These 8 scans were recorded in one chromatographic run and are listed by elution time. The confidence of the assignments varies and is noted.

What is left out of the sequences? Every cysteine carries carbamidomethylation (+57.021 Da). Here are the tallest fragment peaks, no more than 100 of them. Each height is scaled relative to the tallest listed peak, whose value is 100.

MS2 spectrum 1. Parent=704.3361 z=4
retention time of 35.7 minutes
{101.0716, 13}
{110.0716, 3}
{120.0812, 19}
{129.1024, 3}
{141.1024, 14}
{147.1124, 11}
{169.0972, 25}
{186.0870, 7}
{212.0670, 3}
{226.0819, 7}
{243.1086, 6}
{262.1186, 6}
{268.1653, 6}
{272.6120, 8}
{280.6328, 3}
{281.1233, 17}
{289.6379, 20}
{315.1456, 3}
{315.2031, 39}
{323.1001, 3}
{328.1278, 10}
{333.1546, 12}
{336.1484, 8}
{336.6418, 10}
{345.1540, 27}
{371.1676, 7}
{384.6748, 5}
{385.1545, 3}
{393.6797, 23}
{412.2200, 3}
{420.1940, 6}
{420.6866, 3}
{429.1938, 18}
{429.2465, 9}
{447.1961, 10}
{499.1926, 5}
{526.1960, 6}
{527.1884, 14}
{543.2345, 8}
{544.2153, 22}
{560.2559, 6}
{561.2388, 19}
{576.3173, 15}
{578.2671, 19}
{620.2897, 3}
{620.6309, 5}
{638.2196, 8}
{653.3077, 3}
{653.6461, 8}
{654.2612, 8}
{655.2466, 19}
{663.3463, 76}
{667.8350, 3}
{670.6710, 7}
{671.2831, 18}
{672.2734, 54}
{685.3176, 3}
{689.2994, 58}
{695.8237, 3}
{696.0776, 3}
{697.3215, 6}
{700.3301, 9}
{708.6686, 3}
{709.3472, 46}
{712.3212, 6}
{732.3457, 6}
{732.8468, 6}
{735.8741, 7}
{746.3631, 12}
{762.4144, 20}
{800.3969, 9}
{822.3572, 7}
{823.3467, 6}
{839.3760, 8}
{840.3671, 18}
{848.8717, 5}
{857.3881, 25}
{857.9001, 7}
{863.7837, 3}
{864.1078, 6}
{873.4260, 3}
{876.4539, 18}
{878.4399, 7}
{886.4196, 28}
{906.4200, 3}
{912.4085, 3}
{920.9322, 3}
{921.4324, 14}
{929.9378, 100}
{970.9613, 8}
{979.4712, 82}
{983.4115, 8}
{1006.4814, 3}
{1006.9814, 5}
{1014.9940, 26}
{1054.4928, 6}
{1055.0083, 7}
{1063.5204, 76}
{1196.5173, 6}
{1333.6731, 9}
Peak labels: 101.0716 = a1, 110.0716 = imm. H, 120.0812 = imm. F, 141.1024 = internal PA-CO, 169.0972 = internal PA, 186.0870 = b2, 243.1086 = internal NQ, 262.1186 = internal FN, 268.1653 = internal PAV, 315.1456 = b3-H2O, 333.1546 = b3, 429.1938 = b4-H2O, 447.1961 = b4, 543.2345 = b5-H2O, 544.2153 = b5-NH3, 561.2388 = b5, 620.2897 = y18(3+), 653.3077 = y19(3+), 671.2831 = b6-H2O, 672.2734 = b6-NH3, 689.2994 = b6, 709.3472 = y21(3+), 735.8741 = y14(2+), 800.3969 = y15(2+), 839.3760 = b8-H2O, 840.3671 = b8-NH3, 848.8717 = b17(2+), 857.3881 = b8, 857.9001 = y16(2+), 886.4196 = y17(2+), 920.9322 = y18-H2O(2+), 921.4324 = y18-NH3(2+), 929.9378 = y18(2+), 970.9613 = y19-NH3(2+), 979.4712 = y19(2+), 1006.4814 = y20-NH3(2+), 1006.9814 = y20-NH3(2+) M+1, 1014.9940 = y20(2+), 1054.4928 = b21-NH3(2+), 1055.0083 = y21-NH3(2+), 1063.5204 = y21(2+)
First choice: QGFNNQPAVSGDEHGSAKNVSFN[Deamidated]PAKI
Posterior probability: 0.45
Alternatives: QGFNNQPAVSGDEHGSAKN[Deamidated]VSFNPAKI (confidence 0.45)
The fragments leave the site open.

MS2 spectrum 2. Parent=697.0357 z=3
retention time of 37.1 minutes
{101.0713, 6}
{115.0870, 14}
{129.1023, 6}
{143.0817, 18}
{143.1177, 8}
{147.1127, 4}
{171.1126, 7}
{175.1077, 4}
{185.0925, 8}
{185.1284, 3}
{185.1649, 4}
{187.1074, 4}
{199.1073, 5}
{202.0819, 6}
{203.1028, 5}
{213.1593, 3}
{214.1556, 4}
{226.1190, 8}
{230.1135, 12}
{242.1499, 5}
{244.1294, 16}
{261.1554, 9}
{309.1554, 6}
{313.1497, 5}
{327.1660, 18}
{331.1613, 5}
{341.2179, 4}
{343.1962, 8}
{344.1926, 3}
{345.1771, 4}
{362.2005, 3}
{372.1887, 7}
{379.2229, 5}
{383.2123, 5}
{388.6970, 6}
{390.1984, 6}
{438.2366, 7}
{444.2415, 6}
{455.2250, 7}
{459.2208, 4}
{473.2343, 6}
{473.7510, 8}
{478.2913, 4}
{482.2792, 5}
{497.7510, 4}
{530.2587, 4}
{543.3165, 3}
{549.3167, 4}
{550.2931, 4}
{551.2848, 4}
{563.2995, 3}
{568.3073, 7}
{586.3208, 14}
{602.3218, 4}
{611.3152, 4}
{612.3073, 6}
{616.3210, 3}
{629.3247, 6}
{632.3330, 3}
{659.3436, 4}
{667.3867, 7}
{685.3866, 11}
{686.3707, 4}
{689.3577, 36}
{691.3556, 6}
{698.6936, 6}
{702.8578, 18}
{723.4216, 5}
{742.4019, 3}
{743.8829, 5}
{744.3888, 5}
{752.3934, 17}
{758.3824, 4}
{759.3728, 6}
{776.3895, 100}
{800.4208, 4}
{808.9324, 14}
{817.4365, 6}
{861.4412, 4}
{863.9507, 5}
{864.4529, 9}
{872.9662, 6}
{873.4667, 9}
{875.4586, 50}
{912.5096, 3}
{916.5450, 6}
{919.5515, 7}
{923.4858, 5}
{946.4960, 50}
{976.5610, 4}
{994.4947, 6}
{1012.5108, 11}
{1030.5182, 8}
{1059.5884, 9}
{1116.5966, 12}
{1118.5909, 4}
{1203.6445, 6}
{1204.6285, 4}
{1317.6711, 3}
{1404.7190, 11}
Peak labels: 101.0713 = imm. Q, 115.0870 = a2, 143.0817 = b2, 226.1190 = b3-H2O, 244.1294 = b3, 327.1660 = b4-H2O, 343.1962 = internal TQL, 345.1771 = b4, 438.2366 = y8(2+), 444.2415 = internal TTQL, 455.2250 = b5-H2O, 473.2343 = b5, 473.7510 = y9(2+), 550.2931 = y11-NH3(2+), 568.3073 = b6-H2O, 586.3208 = b6, 602.3218 = y12(2+), 659.3436 = y13(2+), 667.3867 = b7-H2O, 685.3866 = b7, 691.3556 = parent-NH3(3+), 702.8578 = y14(2+), 743.8829 = y15-NH3(2+), 744.3888 = y15-NH3(2+) M+1, 752.3934 = y15(2+), 758.3824 = y7-H2O, 759.3728 = y7-NH3, 800.4208 = y16-NH3(2+), 808.9324 = y16(2+), 863.9507 = y17-H2O(2+), 864.4529 = y17-NH3(2+), 872.9662 = y17(2+), 873.4667 = y17(2+) M+1, 875.4586 = y8, 923.4858 = y18(2+), 946.4960 = y9, 1012.5108 = b11-H2O, 1030.5182 = b11, 1059.5884 = y10, 1116.5966 = y11, 1203.6445 = y12, 1317.6711 = y13, 1404.7190 = y14
First choice: AATTQLVSNSGLAVSGKEN[Deamidated]KL
Posterior probability: 0.90
Alternatives: n/a
Molecular formula: C88H153N25O33 | Precursor error: -10.0 ppm | Share of listed intensity explained: 52%

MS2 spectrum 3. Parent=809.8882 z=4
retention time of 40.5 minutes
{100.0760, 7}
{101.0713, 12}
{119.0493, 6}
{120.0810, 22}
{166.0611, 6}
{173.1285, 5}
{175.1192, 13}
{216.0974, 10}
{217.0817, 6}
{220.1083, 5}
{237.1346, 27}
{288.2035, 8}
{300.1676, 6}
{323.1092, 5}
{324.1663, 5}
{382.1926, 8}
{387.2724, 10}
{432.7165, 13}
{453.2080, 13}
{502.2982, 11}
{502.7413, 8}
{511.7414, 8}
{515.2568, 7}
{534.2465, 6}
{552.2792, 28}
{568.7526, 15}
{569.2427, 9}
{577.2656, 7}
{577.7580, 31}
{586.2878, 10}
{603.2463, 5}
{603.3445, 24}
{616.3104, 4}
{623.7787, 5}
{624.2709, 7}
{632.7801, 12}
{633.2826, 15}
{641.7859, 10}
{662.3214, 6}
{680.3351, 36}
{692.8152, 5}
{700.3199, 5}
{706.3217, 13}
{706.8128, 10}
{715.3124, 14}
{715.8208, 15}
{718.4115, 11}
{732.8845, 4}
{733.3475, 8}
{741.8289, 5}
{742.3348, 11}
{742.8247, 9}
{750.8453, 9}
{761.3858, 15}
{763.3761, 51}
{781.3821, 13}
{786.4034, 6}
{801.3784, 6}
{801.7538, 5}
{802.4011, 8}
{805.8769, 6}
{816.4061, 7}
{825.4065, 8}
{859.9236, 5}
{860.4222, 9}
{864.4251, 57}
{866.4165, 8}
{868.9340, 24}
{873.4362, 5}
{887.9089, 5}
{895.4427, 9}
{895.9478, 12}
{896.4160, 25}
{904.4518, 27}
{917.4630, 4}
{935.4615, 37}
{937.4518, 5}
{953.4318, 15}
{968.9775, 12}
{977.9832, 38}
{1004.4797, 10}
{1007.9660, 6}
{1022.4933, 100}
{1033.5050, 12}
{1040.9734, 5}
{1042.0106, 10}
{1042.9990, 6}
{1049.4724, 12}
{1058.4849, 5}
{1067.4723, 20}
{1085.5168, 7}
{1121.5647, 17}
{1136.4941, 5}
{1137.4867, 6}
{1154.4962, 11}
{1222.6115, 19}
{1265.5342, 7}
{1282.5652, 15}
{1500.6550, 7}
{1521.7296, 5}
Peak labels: 101.0713 = imm. Q, 120.0810 = imm. F, 216.0974 = internal SQ, 217.0817 = internal SE, 237.1346 = b2, 324.1663 = b3, 382.1926 = b7-H2O(2+), 453.2080 = b4, 534.2465 = b10(2+), 552.2792 = b5, 568.7526 = b11-H2O(2+), 569.2427 = b11-NH3(2+), 577.7580 = b11(2+), 632.7801 = b12-H2O(2+), 633.2826 = b12-H2O(2+) M+1, 641.7859 = b12(2+), 662.3214 = b6-H2O, 680.3351 = b6, 706.3217 = b13-H2O(2+), 706.8128 = b13-NH3(2+), 715.3124 = b13(2+), 732.8845 = y13(2+), 741.8289 = b14-H2O(2+), 742.3348 = b14-NH3(2+), 750.8453 = b14(2+), 761.3858 = y14(2+), 763.3761 = b7-H2O, 781.3821 = b7, 816.4061 = y15-H2O(2+), 825.4065 = y15(2+), 859.9236 = y16-H2O(2+), 860.4222 = y16-NH3(2+), 868.9340 = y16(2+), 895.4427 = y17-H2O(2+), 895.9478 = y17-NH3(2+), 896.4160 = b8, 904.4518 = y17(2+), 953.4318 = b9, 968.9775 = y18-H2O(2+), 977.9832 = y18(2+), 1033.5050 = y19-NH3(2+), 1042.0106 = y19(2+), 1049.4724 = b10-H2O, 1067.4723 = b10, 1085.5168 = y20(2+), 1136.4941 = b11-H2O, 1137.4867 = b11-NH3, 1154.4962 = b11, 1265.5342 = b12-NH3, 1282.5652 = b12, 1500.6550 = b14
First choice: VHSEVQTDGNSQFASQGKTVSATCTDVLRN
Posterior probability: 0.99
Alternatives: n/a
Molecular formula: C132H214N42O51S | Precursor error: +2.3 ppm | Share of listed intensity explained: 56%

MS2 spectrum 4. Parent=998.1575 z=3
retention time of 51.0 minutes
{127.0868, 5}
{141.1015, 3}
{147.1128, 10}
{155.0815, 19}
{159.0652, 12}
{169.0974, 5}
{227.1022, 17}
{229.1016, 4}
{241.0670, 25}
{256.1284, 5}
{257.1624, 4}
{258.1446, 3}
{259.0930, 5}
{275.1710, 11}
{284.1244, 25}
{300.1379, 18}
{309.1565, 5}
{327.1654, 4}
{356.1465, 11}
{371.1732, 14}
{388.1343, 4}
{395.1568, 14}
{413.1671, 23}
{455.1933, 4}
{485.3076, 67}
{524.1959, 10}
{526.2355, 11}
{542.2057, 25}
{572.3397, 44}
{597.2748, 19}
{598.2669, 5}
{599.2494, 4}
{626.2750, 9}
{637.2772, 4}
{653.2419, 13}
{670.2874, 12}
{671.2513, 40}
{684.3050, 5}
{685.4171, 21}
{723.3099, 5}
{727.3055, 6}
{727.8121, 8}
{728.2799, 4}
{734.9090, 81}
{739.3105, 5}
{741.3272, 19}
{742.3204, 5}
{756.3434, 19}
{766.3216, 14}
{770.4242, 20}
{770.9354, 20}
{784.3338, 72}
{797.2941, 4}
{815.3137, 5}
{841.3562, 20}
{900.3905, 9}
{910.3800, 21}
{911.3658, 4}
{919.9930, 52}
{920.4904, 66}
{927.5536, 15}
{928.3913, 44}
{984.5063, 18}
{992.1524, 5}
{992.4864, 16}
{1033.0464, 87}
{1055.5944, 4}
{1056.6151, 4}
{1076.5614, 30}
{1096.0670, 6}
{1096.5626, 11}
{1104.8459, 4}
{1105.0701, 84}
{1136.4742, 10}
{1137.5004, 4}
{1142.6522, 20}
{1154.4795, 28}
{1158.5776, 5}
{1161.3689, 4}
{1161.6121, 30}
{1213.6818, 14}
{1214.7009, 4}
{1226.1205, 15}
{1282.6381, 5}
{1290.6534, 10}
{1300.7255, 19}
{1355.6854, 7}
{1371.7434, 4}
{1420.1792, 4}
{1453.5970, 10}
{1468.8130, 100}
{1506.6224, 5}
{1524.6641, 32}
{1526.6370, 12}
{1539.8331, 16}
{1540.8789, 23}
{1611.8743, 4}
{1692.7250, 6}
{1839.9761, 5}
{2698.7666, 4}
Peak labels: 127.0868 = a2, 141.1015 = internal AP-CO, 155.0815 = b2, 169.0974 = internal AP, 227.1022 = internal PE, 256.1284 = a3, 258.1446 = internal Q[Deamidated]K, 259.0930 = internal EE, 284.1244 = b3, 300.1379 = internal PMA, 327.1654 = internal APAS, 371.1732 = internal PMAA, 388.1343 = internal EEE, 395.1568 = b4-H2O, 413.1671 = b4, 455.1933 = internal PEPM, 524.1959 = b5-H2O, 542.2057 = b5, 653.2419 = b6-H2O, 671.2513 = b6, 685.4171 = y6, 727.3055 = internal PEEEEI, 734.9090 = y14(2+), 766.3216 = b7-H2O, 770.4242 = y15(2+), 784.3338 = b7, 841.3562 = b8, 900.3905 = a9, 910.3800 = b9-H2O, 919.9930 = y18(2+), 920.4904 = y18(2+) M+1, 928.3913 = b9, 984.5063 = y19(2+), 992.1524 = parent-H2O(3+), 992.4864 = parent-NH3(3+), 1033.0464 = y20(2+), 1076.5614 = y21(2+), 1096.0670 = y22-H2O(2+), 1096.5626 = y22-NH3(2+), 1105.0701 = y22(2+), 1136.4742 = b11-H2O, 1142.6522 = y10, 1154.4795 = b11, 1161.6121 = y23(2+), 1213.6818 = y11, 1226.1205 = y24(2+), 1290.6534 = y25(2+), 1300.7255 = y12, 1453.5970 = b14, 1468.8130 = y14, 1506.6224 = b15-H2O, 1524.6641 = b15, 1539.8331 = y15, 1692.7250 = b17
First choice: GPEEEEIGSPEPMAAPASASQ[Deamidated]KLSPLQKL
Posterior probability: 0.80
Alternatives: n/a

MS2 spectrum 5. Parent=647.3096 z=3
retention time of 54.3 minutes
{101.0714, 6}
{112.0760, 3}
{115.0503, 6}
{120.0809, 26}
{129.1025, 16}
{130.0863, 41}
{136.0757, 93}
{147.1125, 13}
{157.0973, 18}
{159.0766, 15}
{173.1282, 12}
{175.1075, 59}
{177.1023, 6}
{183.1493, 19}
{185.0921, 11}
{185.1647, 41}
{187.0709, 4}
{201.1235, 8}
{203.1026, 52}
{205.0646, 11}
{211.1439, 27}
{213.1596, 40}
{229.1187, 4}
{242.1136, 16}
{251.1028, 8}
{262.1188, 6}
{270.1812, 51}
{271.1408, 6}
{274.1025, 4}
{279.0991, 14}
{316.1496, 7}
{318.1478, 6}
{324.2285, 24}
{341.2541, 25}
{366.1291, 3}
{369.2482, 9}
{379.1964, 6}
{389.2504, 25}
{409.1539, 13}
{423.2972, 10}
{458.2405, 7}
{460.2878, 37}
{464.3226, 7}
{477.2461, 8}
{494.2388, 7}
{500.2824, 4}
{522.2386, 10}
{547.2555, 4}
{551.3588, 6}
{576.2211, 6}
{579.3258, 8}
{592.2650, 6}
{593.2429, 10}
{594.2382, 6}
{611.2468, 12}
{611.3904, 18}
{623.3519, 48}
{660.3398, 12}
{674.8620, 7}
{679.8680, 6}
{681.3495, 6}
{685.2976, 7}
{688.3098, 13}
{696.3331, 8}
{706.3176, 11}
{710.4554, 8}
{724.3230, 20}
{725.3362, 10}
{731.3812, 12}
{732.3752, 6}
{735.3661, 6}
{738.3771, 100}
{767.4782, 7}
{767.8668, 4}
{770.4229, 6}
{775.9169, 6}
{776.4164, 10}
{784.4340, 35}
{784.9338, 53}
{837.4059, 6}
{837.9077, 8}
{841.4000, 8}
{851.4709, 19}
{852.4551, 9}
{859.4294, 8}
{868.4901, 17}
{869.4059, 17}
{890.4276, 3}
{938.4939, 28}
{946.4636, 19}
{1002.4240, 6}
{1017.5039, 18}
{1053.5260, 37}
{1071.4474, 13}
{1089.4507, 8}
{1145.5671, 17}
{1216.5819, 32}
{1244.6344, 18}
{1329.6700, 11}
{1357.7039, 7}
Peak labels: 115.0503 = y1-H2O, 120.0809 = imm. F, 136.0757 = imm. Y, 159.0766 = internal TG, 173.1282 = internal SL-CO, 175.1075 = a2, 185.0921 = b2-H2O, 201.1235 = internal SL, 203.1026 = b2, 205.0646 = internal GM[Oxidation], 229.1187 = internal LD, 242.1136 = b3-H2O, 251.1028 = internal YD-CO, 262.1188 = internal GFG, 279.0991 = internal YD, 316.1496 = internal DSL, 318.1478 = internal GM[Oxidation]I, 366.1291 = internal YDS, 389.2504 = y3, 409.1539 = internal GFGM[Oxidation], 460.2878 = y4, 593.2429 = b6-H2O, 611.2468 = b6, 623.3519 = y5, 660.3398 = b7-CH4SO, 706.3176 = b7-H2O, 738.3771 = y6, 837.4059 = y15-CH4SO(2+), 837.9077 = y15-CH4SO(2+) M+1, 851.4709 = y7, 869.4059 = y15(2+), 938.4939 = y8, 1002.4240 = b9, 1053.5260 = y9, 1071.4474 = b10-H2O, 1089.4507 = b10, 1216.5819 = y10, 1329.6700 = y11
First choice: TTGFGM[Oxidation]IYDSLDYAKKN
Posterior probability: 0.99
Alternatives: n/a
Molecular formula: C86H130N20O29S | Precursor error: +1.9 ppm | Share of listed intensity explained: 50%

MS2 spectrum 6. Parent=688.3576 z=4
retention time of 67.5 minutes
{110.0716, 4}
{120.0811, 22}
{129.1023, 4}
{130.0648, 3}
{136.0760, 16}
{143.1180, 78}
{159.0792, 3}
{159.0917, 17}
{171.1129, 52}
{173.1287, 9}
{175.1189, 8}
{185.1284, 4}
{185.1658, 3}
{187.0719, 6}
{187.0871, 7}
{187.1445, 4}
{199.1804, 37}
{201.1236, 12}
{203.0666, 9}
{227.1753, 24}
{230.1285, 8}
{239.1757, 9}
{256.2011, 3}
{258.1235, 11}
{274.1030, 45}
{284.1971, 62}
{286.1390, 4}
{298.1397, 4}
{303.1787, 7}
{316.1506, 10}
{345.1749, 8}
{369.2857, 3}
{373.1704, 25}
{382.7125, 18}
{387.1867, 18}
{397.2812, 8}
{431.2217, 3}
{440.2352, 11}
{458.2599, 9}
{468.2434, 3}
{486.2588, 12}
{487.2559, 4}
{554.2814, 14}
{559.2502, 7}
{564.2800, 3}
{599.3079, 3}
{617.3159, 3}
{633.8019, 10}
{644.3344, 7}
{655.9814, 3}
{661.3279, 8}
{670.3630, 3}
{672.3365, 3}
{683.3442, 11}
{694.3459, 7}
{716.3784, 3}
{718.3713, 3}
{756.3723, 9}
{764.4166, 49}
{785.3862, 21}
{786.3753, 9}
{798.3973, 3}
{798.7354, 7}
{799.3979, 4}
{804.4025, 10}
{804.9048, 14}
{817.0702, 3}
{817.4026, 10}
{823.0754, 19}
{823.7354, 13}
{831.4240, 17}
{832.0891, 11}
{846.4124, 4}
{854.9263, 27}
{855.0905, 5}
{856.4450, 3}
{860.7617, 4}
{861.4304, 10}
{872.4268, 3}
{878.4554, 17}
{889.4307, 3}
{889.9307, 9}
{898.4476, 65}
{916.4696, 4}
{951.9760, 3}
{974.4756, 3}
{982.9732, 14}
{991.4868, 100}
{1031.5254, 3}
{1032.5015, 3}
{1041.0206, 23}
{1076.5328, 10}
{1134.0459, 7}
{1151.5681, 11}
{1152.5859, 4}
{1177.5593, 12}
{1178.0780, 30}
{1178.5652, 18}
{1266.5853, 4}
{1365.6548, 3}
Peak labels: 110.0716 = imm. H, 143.1180 = a2, 159.0917 = imm. W, 171.1129 = b2, 256.2011 = a3, 284.1971 = b3, 286.1390 = internal DAV, 373.1704 = internal SDAV, 397.2812 = b4, 599.3079 = y15(3+), 661.3279 = y16(3+), 670.3630 = b7, 694.3459 = y17(3+), 756.3723 = y19(3+), 785.3862 = y20(3+), 804.4025 = y13(2+), 804.9048 = y13(2+) M+1, 823.0754 = y21(3+), 846.4124 = y14-NH3(2+), 854.9263 = y14(2+), 860.7617 = y22(3+), 889.4307 = y15-H2O(2+), 889.9307 = y15-NH3(2+), 898.4476 = y15(2+), 982.9732 = y16-NH3(2+), 991.4868 = y16(2+), 1032.5015 = y17-NH3(2+), 1041.0206 = y17(2+), 1076.5328 = y18(2+), 1134.0459 = y19(2+), 1177.5593 = y20(2+)
First choice: GLILSDAVWSTKVDCLN[Deamidated]PINHQRL
Posterior probability: 0.35
Alternatives: GLILSDAVWSTKVDCLNPIN[Deamidated]HQRL (confidence 0.30); GLILSDAVWSTKVDCLNPINHQ[Deamidated]RL (confidence 0.25)
The fragments leave the site open.

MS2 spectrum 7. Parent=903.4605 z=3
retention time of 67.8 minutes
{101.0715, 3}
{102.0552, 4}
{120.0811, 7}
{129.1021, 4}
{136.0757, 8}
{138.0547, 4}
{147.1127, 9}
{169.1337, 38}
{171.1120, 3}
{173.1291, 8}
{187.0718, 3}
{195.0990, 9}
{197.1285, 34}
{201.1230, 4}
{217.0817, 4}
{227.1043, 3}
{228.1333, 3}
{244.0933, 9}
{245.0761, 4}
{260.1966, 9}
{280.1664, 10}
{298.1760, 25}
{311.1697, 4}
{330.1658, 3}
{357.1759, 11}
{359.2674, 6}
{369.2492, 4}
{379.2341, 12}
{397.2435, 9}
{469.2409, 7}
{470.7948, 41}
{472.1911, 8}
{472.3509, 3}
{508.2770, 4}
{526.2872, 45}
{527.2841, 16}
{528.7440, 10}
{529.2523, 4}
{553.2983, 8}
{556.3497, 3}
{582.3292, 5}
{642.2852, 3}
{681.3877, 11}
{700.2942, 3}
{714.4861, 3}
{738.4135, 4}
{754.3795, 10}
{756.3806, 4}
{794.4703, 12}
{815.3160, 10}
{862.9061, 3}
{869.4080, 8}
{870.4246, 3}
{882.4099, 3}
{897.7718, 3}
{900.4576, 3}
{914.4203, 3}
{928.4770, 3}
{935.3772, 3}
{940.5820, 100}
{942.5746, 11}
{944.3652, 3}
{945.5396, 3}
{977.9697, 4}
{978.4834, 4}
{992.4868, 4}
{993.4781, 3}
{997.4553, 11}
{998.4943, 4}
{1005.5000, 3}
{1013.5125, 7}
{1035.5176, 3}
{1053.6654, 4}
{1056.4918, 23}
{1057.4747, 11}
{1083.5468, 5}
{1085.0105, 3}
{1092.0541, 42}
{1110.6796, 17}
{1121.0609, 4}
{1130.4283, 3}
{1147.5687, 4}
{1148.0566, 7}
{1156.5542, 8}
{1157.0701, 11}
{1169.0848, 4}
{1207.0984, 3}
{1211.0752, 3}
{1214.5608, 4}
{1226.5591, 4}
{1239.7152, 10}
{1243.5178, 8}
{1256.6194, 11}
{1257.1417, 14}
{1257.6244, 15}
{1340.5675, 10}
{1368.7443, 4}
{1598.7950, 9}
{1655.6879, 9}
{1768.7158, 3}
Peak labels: 101.0715 = imm. Q, 102.0552 = imm. E, 169.1337 = a2, 171.1120 = internal GL, 173.1291 = internal VT-CO, 187.0718 = internal EG, 197.1285 = b2, 201.1230 = internal VT, 217.0817 = internal DE-CO, 227.1043 = internal EP, 244.0933 = internal DQ, 245.0761 = internal DE, 280.1664 = b3-H2O, 298.1760 = b3, 330.1658 = internal TVE, 357.1759 = internal DQL, 369.2492 = a4, 379.2341 = b4-H2O, 397.2435 = b4, 470.7948 = y8(2+), 508.2770 = b5-H2O, 526.2872 = b5, 700.2942 = internal PMDQLD, 714.4861 = y6, 754.3795 = b7, 869.4080 = b8, 940.5820 = y8, 997.4553 = b9, 1053.6654 = y9, 1092.0541 = y19(2+), 1110.6796 = y10, 1147.5687 = y20-H2O(2+), 1148.0566 = y20-NH3(2+), 1256.6194 = y22(2+)
First choice: PVTVEPMDQLDDEEGLPEKLVIKN
Posterior probability: 0.99
Alternatives: n/a
Molecular formula: C118H194N28O42S | Precursor error: -1.1 ppm | Share of listed intensity explained: 55%

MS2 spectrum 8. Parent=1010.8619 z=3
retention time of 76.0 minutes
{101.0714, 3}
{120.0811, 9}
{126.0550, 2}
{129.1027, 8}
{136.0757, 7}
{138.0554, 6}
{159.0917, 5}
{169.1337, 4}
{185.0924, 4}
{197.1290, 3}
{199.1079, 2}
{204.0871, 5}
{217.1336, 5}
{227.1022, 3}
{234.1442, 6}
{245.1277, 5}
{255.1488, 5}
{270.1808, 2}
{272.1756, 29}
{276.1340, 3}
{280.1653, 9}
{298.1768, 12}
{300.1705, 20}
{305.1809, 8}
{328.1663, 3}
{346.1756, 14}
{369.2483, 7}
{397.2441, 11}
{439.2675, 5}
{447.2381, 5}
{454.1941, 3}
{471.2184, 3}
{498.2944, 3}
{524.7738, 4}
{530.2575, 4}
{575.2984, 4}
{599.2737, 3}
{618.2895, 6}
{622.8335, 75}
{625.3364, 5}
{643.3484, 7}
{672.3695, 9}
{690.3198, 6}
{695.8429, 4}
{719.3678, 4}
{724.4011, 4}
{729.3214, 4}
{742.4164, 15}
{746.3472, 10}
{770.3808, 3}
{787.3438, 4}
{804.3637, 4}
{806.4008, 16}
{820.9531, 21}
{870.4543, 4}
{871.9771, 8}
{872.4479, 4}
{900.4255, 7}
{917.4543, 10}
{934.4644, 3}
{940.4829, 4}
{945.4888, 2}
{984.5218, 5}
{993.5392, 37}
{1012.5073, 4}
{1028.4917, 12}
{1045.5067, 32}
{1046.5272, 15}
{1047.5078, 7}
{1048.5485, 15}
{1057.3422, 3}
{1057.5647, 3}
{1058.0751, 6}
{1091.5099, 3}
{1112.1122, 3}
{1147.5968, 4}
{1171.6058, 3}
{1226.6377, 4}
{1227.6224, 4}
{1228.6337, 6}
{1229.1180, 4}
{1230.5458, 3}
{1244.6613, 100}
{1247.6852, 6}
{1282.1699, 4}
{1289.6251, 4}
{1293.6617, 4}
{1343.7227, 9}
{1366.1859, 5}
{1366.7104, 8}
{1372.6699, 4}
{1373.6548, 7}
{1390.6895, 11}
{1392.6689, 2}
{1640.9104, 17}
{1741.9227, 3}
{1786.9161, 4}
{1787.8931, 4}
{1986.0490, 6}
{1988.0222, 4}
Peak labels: 101.0714 = imm. Q, 120.0811 = imm. F, 159.0917 = imm. W, 169.1337 = internal VP-CO, 185.0924 = internal PS, 197.1290 = internal VP, 199.1079 = internal TP, 217.1336 = internal PF-CO, 245.1277 = internal PF, 272.1756 = a2, 276.1340 = internal FQ, 280.1653 = internal PSL-H2O, 298.1768 = internal PSL, 300.1705 = b2, 328.1663 = internal PFT-H2O, 346.1756 = internal PFT, 397.2441 = internal PSLV, 447.2381 = b3, 471.2184 = internal QDNL, 524.7738 = y10(2+), 530.2575 = internal PFTPS, 575.2984 = b4, 622.8335 = y12(2+), 672.3695 = y13(2+), 690.3198 = b5, 787.3438 = b6-NH3, 804.3637 = b6, 820.9531 = y16(2+), 900.4255 = b7-NH3, 917.4543 = b7, 984.5218 = y19-H2O(2+), 993.5392 = y19(2+), 1028.4917 = b8-NH3, 1045.5067 = b8, 1048.5485 = y10, 1057.5647 = y20(2+), 1058.0751 = y20(2+) M+1, 1228.6337 = y23(2+), 1244.6613 = y12, 1289.6251 = b10, 1343.7227 = y13, 1366.1859 = y25(2+), 1372.6699 = b11-H2O, 1373.6548 = b11-NH3, 1390.6895 = b11, 1640.9104 = y16, 1741.9227 = y17, 1786.9161 = b15, 1986.0490 = y19
First choice: WIFQDNLQPFTPSLVPVKSSNN[Deamidated]VASKI
Posterior probability: 0.45
Alternatives: WIFQDNLQPFTPSLVPVKSSN[Deamidated]NVASKI (confidence 0.40)
The fragments leave the site open.

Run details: Organism: Homo sapiens. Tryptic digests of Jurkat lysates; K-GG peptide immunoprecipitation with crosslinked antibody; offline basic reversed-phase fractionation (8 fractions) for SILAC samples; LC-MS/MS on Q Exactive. Sample conditions: strain: Jurkat; extract: K-GG peptide immunoprecipitation; method: SILAC triple labelling (light/medium/heavy), basic reversed-phase fractionation; fraction: basic reversed-phase fraction 2. For these spectra the fragmentation method was HCD.